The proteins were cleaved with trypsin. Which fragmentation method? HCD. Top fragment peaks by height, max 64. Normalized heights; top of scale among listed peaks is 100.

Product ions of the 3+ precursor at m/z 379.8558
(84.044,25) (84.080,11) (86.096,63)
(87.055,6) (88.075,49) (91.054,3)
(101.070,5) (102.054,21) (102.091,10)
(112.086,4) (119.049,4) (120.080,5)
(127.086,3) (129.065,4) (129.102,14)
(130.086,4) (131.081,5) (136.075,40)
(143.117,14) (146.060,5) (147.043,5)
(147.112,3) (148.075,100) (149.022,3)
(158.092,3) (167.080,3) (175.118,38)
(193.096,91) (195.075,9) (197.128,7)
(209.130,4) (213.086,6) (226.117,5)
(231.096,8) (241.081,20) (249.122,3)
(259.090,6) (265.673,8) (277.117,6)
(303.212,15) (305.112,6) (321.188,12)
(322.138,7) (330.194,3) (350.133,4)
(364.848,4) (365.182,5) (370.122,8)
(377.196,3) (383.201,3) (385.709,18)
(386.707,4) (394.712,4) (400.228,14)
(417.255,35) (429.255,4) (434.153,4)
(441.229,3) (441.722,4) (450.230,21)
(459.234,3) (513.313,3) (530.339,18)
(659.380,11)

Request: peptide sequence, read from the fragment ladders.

Precursor m/z = 379.8558, charge = 3+, neutral mass = 1136.546 Da.

y series | from C-terminus | start H2O + H+ (19.018):
y1 175.118: +156.100 = R
y2 303.212: +128.094 = K
y3 417.255: +114.043 = N
y4 530.339: +113.084 = L/I
y5 659.380: +129.041 = E
Step from the final y ion to the whole peptide (MH+): 478.17 = a gap of unknown composition

Sequence with mass gaps: [478.17]ELNKR. Leu and Ile weigh the same, so both are written L.

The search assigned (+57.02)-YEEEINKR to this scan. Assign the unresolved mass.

478.17 = (+57.02)-YEE (calculated 478.170)
Total: 1136.546 Da calculated, 1136.546 Da from the precursor.

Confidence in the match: 0.90
Peak annotations: 84.044 is immonium E-H2O | 84.080 is immonium K-NH3 | 86.096 is immonium L/I | 87.055 is immonium N | 102.054 is immonium E | 112.086 is immonium R-NH3 | 136.075 is immonium Y | 158.092 is y1-NH3 | 175.118 is y1 | 193.096 is a1 | 209.130 is y3 2+ | 231.096 is internal-EE-CO | 241.081 is internal-EE-H2O | 259.090 is internal-EE | 265.673 is y4 2+ | 303.212 is y2 | 321.188 is y5-H2O 2+ | 322.138 is a2 | 330.194 is y5 2+ | 350.133 is b2 | 385.709 is y6-H2O 2+ | 394.712 is y6 2+ | 400.228 is y3-NH3 | 417.255 is y3 | 450.230 is y7-H2O 2+ | 459.234 is y7 2+ | 513.313 is y4-NH3 | 530.339 is y4 | 659.380 is y5